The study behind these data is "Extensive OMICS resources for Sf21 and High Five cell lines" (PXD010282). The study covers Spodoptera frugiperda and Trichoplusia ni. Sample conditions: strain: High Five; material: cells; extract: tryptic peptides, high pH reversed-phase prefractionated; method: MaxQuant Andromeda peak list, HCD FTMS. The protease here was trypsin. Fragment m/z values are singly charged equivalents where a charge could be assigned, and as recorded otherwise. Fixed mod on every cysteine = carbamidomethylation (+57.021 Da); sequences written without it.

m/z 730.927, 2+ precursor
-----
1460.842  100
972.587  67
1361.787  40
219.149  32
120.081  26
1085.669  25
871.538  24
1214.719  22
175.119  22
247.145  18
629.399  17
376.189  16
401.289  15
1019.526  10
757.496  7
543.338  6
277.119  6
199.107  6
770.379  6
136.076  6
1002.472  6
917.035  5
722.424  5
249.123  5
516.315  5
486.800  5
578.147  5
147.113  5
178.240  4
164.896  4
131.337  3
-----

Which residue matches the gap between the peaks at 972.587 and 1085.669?
The spacing of 113.082 matches leucine or isoleucine (L/I), whose residue mass is 113.084.

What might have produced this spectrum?
VFELTNKLDLIR 99%

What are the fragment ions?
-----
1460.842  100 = none
972.587  67 = y8
1361.787  40 = y11
219.149  32 = a2
120.081  26 = imm. F
1085.669  25 = y9
871.538  24 = y7
1214.719  22 = y10
175.119  22 = y1
247.145  18 = b2
629.399  17 = y5
376.189  16 = b3
401.289  15 = y3
1019.526  10 = none
757.496  7 = y6
543.338  6 = y9++
277.119  6 = internal-FE
199.107  6 = none
770.379  6 = none
136.076  6 = none
1002.472  6 = none
917.035  5 = none
722.424  5 = prec-NH3++
249.123  5 = internal-FE-CO
516.315  5 = y4
486.800  5 = y8++
578.147  5 = none
147.113  5 = none
178.240  4 = none
164.896  4 = none
131.337  3 = none
-----

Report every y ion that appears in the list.
y1, y3, y4, y5, y6, y7, y8, y9, y10 and y11.

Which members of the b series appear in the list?
b2 and b3.